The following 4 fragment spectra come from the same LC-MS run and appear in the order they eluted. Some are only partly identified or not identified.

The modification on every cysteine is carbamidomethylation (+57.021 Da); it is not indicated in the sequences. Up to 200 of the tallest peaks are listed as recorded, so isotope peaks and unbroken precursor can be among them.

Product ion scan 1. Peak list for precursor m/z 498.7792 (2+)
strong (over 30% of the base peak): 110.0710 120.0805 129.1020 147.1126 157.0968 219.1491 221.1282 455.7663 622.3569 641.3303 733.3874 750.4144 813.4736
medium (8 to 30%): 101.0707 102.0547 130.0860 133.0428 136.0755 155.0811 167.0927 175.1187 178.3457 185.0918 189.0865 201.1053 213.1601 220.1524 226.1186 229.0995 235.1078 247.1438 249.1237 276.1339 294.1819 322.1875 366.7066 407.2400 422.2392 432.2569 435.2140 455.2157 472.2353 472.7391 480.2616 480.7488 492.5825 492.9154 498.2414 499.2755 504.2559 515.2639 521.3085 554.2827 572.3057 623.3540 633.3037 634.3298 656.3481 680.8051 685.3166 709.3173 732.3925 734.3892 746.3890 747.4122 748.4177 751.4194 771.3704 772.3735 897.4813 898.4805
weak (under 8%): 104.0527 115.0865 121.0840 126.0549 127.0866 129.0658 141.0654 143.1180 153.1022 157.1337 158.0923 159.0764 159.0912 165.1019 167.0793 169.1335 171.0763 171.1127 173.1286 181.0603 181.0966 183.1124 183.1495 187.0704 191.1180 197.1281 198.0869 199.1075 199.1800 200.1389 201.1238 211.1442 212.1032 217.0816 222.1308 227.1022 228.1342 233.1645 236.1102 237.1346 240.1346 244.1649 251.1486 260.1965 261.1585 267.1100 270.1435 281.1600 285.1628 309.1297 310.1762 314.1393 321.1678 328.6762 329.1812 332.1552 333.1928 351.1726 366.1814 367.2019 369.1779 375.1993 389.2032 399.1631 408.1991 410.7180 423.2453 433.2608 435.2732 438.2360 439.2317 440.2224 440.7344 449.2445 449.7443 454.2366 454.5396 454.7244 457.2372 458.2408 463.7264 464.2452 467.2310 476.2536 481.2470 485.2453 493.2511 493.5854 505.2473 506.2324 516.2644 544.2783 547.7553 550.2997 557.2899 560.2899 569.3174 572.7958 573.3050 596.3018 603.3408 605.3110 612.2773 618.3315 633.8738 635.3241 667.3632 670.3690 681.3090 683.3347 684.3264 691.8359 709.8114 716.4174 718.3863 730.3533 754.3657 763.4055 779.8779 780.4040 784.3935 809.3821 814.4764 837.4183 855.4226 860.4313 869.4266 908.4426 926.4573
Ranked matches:
#1 VFQTVGAFK	very high
Formula: C48H73N11O12
Theoretical neutral mass: 995.5440 Da
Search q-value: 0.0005
Measured neutral mass: 995.544 Da
Cleavage: one end was not made by the enzyme
Order not shown by the fragments: G6-A7
Annotated peaks: 120.0805 imm(F), 219.1491 a(2), 733.3874 y(7)-NH3, 622.3569 y(6), 129.1020 y(1)-H2O, 750.4144 y(7), 147.1126 y(1), 422.2392 y(4), 101.0707 imm(Q), 247.1438 b(2), 897.4813 y(8), 734.3892 y(7)-NH3 13C, 521.3085 y(5), 294.1819 y(2), 366.7066 y(7)-H2O++, 751.4194 y(7) 13C, 130.0860 y(1)-NH3, 898.4805 y(8) 13C, 276.1339 int GAF, 220.1524 a(2) 13C, 121.0840 imm(F) 13C, 423.2453 y(4) 13C, 375.1993 b(3), 440.7344 y(8)-NH3++, 449.2445 y(8)++, 476.2536 b(4), 449.7443 y(8)++ 13C, 329.1812 int QTV, 228.1342 int VGA, 261.1585 y(5)++

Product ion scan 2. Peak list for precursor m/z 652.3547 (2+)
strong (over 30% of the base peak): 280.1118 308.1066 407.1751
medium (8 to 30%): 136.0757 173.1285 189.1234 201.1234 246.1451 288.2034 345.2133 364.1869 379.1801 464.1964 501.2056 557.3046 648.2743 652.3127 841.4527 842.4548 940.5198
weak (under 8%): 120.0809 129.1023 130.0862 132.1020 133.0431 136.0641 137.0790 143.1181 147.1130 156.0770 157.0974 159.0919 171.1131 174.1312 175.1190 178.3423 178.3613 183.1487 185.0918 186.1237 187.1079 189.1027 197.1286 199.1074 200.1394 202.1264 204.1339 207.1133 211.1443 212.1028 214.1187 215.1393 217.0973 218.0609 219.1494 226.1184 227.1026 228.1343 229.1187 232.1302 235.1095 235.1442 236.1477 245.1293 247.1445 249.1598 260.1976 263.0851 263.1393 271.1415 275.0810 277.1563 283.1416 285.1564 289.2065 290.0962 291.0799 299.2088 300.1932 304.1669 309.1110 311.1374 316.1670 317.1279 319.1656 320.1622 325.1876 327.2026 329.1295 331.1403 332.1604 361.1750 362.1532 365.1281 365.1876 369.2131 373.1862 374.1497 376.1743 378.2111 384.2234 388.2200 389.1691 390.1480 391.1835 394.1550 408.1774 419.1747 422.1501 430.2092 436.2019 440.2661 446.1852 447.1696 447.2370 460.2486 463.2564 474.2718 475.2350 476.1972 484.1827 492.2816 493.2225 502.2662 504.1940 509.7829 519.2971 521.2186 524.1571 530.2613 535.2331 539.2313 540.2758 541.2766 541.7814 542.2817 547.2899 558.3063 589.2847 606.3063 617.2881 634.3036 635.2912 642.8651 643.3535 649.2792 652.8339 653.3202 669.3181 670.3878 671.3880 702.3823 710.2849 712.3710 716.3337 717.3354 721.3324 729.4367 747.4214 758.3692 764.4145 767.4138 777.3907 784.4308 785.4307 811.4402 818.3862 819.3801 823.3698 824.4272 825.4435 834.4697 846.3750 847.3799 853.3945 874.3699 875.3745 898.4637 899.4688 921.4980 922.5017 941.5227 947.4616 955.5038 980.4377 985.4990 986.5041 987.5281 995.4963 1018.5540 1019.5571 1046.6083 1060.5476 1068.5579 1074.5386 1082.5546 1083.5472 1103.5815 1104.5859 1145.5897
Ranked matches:
#1 TVYVGNLPGDIR	high
Formula: C58H94N16O18
Theoretical neutral mass: 1302.6932 Da
Measured neutral mass: 1302.695 Da
Order not shown by the fragments: T1-V2, G9-D10
Annotated peaks: 841.4527 y(8), 136.0757 imm(Y), 288.2034 y(2), 557.3046 y(5), 173.1285 a(2), 201.1234 b(2), 940.5198 y(9), 842.4548 y(8) 13C, 364.1869 b(3), 1103.5815 y(10), 784.4308 y(7), 1104.5859 y(10) 13C, 941.5227 y(9) 13C, 558.3063 y(5) 13C, 670.3878 y(6), 175.1190 y(1), 289.2065 y(2) 13C, 540.2758 y(5)-NH3, 137.0790 imm(Y) 13C, 824.4272 y(8)-NH3, 671.3880 y(6) 13C, 271.1415 int VGN, 502.2662 b(5)-H2O, 785.4307 y(7) 13C, 365.1876 b(3) 13C, 285.1564 int GNL, 463.2564 b(4), 320.1622 int YVG, 174.1312 a(2) 13C, 325.1876 int NLP, 643.3535 p-H2O++, 460.2486 y(4), 202.1264 b(2) 13C, 617.2881 b(6)-NH3, 384.2234 int VGNL, 541.2766 y(5)-NH3 13C

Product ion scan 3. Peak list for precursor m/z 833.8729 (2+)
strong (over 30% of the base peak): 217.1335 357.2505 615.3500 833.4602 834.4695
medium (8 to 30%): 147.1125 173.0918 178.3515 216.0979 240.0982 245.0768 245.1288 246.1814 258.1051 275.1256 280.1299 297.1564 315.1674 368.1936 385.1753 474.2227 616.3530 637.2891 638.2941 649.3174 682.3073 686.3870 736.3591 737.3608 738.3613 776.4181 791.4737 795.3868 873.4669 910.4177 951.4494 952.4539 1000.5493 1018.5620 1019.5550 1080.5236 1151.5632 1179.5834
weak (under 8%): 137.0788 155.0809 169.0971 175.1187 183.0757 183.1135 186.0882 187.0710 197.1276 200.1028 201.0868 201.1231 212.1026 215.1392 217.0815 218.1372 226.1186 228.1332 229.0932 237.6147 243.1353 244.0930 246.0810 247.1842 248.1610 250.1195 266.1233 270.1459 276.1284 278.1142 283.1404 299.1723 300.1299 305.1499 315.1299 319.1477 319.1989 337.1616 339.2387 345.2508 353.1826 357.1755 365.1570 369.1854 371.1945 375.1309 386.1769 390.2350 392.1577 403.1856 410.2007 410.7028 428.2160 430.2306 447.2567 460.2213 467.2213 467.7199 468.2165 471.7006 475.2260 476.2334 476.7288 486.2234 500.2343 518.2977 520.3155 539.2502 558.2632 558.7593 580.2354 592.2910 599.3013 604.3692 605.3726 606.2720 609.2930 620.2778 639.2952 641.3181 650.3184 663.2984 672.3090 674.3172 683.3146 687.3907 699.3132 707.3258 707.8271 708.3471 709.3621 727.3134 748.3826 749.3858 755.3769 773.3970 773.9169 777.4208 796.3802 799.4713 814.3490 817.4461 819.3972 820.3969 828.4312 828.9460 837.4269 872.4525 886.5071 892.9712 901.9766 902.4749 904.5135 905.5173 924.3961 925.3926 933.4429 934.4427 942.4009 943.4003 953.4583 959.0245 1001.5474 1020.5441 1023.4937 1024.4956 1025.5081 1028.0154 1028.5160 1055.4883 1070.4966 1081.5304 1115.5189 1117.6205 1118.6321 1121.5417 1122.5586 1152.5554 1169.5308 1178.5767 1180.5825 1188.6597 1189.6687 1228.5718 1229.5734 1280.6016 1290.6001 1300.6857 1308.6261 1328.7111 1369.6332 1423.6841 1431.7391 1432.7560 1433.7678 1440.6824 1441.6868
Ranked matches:
#1 DAAEEAGIDLPYSCR	low
#2 DAAEEAGLDLPYSCR	low
The I/L forms fit the peaks equally well.
Measured neutral mass: 1665.731 Da
Annotated peaks for the leading candidate: 682.3073 y(5), 1080.5236 y(9), 795.3868 y(6), 910.4177 y(7), 240.0982 b(3)-H2O, 1151.5632 y(10), 1081.5304 y(9) 13C, 683.3146 y(5) 13C, 187.0710 b(2), 175.1187 y(1), 1280.6016 y(11), 1025.5081 y(8) 13C2, 1023.4937 y(8), 1024.4956 y(8) 13C

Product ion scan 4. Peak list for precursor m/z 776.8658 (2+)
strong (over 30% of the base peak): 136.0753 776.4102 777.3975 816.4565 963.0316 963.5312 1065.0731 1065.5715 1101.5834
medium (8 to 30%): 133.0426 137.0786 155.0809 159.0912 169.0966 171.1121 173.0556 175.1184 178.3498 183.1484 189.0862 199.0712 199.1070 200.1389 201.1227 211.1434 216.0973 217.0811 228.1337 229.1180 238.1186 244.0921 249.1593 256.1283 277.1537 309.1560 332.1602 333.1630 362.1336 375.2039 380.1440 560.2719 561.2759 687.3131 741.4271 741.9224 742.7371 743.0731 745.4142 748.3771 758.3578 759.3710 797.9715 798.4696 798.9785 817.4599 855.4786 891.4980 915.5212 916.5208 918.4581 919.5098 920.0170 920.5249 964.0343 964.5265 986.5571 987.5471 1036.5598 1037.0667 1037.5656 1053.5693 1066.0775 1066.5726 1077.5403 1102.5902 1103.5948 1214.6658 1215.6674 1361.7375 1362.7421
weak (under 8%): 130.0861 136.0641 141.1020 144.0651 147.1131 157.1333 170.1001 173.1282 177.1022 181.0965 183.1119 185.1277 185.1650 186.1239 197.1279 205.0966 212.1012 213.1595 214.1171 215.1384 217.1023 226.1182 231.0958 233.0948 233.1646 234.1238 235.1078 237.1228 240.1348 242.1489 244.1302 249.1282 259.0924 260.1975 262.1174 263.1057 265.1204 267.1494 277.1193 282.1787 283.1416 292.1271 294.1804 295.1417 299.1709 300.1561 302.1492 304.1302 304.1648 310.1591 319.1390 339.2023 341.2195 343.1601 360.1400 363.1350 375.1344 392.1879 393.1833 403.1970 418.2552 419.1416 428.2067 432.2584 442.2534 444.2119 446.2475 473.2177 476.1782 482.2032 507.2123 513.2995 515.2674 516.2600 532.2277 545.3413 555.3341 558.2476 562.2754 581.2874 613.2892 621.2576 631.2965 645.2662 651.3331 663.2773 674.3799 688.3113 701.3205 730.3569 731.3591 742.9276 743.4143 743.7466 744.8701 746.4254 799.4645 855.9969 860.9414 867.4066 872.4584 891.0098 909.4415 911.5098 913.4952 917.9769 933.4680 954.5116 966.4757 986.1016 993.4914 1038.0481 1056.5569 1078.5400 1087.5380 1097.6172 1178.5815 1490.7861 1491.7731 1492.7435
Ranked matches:
#1 [Carbamyl]-EAMTPLSEFEDKL	low
Measured neutral mass: 1551.717 Da
Annotated peaks: 244.0921 b(2), 1077.5403 y(9), 173.0556 b(1), 216.0973 a(2), 1178.5815 y(10), 1078.5400 y(9) 13C, 867.4066 y(7), 476.1782 b(4), 375.1344 b(3), 260.1975 y(2), 581.2874 y(10)-NH3++, 651.3331 y(5)

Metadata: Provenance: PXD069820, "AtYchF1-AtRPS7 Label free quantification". Sample species: Arabidopsis thaliana. Total protein from 11-day-old whole seedlings, chloroform-methanol precipitation, urea lysis, DTT/iodoacetamide, overnight tryptic digestion, C18 desalting; label-free LC-MS/MS on an Orbitrap Fusion Lumos. Sample conditions: material: whole seedlings; time: 11 days old. The digest was prepared with trypsin. Note that the data were acquired on Orbitrap Fusion Lumos with HCD fragmentation.